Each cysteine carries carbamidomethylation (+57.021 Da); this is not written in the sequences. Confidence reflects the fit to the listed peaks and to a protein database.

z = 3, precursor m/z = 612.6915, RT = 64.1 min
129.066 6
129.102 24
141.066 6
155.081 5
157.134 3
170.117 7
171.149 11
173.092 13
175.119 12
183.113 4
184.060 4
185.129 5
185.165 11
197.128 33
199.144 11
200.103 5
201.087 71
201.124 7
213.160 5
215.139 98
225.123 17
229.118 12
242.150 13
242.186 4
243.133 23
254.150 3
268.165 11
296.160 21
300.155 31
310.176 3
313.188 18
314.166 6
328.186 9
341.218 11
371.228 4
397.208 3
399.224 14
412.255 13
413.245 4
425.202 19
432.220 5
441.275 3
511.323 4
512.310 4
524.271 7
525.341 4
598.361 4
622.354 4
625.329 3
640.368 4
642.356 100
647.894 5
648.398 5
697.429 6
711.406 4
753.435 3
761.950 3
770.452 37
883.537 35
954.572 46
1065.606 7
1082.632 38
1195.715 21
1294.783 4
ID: ELAEVVIQALKPIQER
Estimated probability: 0.99
Calculated mass: 1835.0516 Da
Residues the ladder does not order: E1-L2, P12-I13, Q14-E15
What each peak is: 157.134 = LA-CO internal, 171.149 = VV-CO internal, 173.092 = AE-CO internal, 175.119 = y1+, 185.129 = LA internal, 185.165 = VI-CO internal, 199.144 = VV internal, 200.103 = QA internal, 201.087 = AE internal, 201.124 = EV-CO internal, 213.160 = VI internal, 215.139 = a2+, 225.123 = b2-H2O+, 229.118 = EV internal, 242.150 = IQ internal, 242.186 = LK internal, 243.133 = b2+, 296.160 = b3-H2O+, 300.155 = AEV internal, 310.176 = EVV-H2O internal, 313.188 = IQA internal, 328.186 = EVV internal, 341.218 = VIQ internal, 399.224 = AEVV internal, 412.255 = VIQA internal, 425.202 = b4-H2O+, 432.220 = y3+, 524.271 = b5-H2O+, 598.361 = y10++, 625.329 = y5-NH3+, 642.356 = y5+, 647.894 = y11++, 648.398 = y11++ isotope, 697.429 = y12++, 761.950 = y13++, 770.452 = y6+, 883.537 = y7+, 954.572 = y8+, 1065.606 = y9-NH3+, 1082.632 = y9+, 1195.715 = y10+, 1294.783 = y11+

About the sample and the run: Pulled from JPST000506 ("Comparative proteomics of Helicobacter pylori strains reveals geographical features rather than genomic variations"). Conditions of this sample: organism: Helicobacter pylori. The sample was digested using trypsin.